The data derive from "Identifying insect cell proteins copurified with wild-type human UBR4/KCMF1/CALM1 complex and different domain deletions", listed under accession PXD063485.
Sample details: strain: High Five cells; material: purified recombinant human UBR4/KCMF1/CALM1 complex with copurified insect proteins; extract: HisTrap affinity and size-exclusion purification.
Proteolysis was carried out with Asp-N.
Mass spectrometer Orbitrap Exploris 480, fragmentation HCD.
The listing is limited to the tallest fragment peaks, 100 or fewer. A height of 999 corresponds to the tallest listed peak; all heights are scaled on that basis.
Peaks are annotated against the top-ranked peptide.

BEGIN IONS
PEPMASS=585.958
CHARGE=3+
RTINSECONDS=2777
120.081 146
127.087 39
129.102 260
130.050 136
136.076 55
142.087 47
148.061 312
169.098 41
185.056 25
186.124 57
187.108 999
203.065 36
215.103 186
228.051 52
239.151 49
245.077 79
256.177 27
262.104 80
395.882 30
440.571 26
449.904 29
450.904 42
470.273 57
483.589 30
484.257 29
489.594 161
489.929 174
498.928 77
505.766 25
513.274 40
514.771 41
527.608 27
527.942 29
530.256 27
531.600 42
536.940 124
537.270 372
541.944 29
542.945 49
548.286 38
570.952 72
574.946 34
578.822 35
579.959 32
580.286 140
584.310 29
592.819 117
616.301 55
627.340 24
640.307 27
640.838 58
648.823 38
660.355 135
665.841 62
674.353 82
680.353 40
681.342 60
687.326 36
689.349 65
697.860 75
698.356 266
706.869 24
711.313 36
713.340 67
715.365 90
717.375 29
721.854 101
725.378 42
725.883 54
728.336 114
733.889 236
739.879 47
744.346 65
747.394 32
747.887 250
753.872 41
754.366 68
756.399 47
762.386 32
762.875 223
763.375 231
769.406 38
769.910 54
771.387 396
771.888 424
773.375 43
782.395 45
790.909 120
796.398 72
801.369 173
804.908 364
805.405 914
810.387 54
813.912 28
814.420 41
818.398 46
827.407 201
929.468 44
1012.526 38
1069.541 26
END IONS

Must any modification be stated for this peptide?
Yes. Mods: carbamidomethylation on C5.

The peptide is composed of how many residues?
Residue count: 15.

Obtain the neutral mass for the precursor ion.
Mass (neutral) 1754.852 Da, computed as (m/z − 1.00728) × 3.

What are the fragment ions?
[(148.06, "y1+"), (262.10, "y2+"), (728.34, "y5+"), (827.41, "y6+"), (1012.53, "y8+"), (1069.54, "y9+"), (721.85, "y12++"), (771.39, "y13++"), (215.10, "b2+"), (470.27, "b4+"), (687.33, "b6+"), (744.35, "b7+"), (801.37, "b8+"), (929.47, "b9+"), (514.77, "b10++"), (592.82, "b11++"), (674.35, "b12++"), (747.89, "b13++"), (804.91, "b14++"), (130.05, "y1-H2O+"), (245.08, "y2-NH3+"), (711.31, "y5-NH3+"), (810.39, "y6-NH3+"), (713.34, "y12-NH3++"), (762.39, "y13-H2O++"), (762.88, "y13-NH3++"), (505.77, "b10-H2O++"), (584.31, "b11-NH3++"), (665.84, "b12-NH3++"), (796.40, "b14-NH3++"), (187.11, "a2+"), (773.38, "a8+"), (579.96, "parent-H2O+++"), (580.29, "parent-NH3+++"), (186.12, "internal GK"), (256.18, "internal VR"), (120.08, "imm. F"), (136.08, "imm. Y"), (763.38, "y13-NH3++ 13C"), (771.89, "y13++ 13C")]

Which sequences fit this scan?
DVVRC(cam)GGGKVRYFNE (almost certain, 99%)